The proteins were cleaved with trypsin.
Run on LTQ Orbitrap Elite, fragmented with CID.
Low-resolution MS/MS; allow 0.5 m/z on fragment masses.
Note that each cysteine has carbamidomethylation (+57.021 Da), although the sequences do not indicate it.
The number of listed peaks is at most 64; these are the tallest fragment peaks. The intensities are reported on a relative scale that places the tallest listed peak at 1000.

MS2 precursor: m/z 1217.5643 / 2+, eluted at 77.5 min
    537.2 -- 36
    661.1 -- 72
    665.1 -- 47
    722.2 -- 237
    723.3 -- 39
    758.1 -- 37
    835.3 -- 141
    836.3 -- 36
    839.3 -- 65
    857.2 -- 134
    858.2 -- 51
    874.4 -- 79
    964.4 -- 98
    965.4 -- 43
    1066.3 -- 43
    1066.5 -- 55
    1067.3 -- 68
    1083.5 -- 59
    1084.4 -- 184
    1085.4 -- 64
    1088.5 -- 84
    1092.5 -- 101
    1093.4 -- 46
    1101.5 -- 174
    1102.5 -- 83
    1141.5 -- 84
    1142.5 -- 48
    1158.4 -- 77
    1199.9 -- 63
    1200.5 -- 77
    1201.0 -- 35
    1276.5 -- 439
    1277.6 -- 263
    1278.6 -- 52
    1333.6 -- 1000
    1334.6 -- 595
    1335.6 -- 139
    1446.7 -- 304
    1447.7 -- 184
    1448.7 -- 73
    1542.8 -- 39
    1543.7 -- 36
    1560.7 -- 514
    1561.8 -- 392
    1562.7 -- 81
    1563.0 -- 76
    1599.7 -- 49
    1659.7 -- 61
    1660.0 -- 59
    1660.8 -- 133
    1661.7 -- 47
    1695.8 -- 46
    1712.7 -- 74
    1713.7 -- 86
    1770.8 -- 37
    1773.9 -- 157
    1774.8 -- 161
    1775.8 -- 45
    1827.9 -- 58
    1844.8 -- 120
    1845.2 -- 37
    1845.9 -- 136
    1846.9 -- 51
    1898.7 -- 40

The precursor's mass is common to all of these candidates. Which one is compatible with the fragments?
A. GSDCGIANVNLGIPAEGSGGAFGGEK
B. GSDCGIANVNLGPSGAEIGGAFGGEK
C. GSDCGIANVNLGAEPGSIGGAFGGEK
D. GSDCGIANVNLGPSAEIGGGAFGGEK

B; GSDCGIANVNLGPSGAEIGGAFGGEK. Matching the b and y ions to the spectrum gives 17 for A, 20 for B, 18 for C and 18 for D.

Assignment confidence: 0.99
Identified fragments: y15 = 1333.6, y15 isotope = 1334.6, y17 = 1560.7, y14 = 1276.5, y17 isotope = 1561.8, y16 = 1446.7, y14 isotope = 1277.6, y8 = 722.2, y16 isotope = 1447.7, b11-NH3 = 1084.4, b11 = 1101.5, y19 isotope = 1774.8, y19 = 1773.9, y9 = 835.3, b9-NH3 = 857.2, y20 = 1844.8, y12 = 1092.5, y10 = 964.4, b18 isotope = 1713.7, y23^2 = 1088.5, b12-NH3 = 1141.5, b11 isotope = 1102.5, b9 = 874.4, b12 = 1158.4, b18 = 1712.7, b7 = 661.1, b11-NH3 isotope = 1085.4, y18 = 1659.7, b11-H2O = 1083.5, y20-NH3 = 1827.9, b9-NH3 isotope = 858.2, b17 = 1599.7, b12-NH3 isotope = 1142.5, b18-NH3 = 1695.8, y12 isotope = 1093.4, y10 isotope = 965.4, y8 isotope = 723.3, y17-H2O = 1542.8, b8-NH3 = 758.1, y9 isotope = 836.3, y5 = 537.2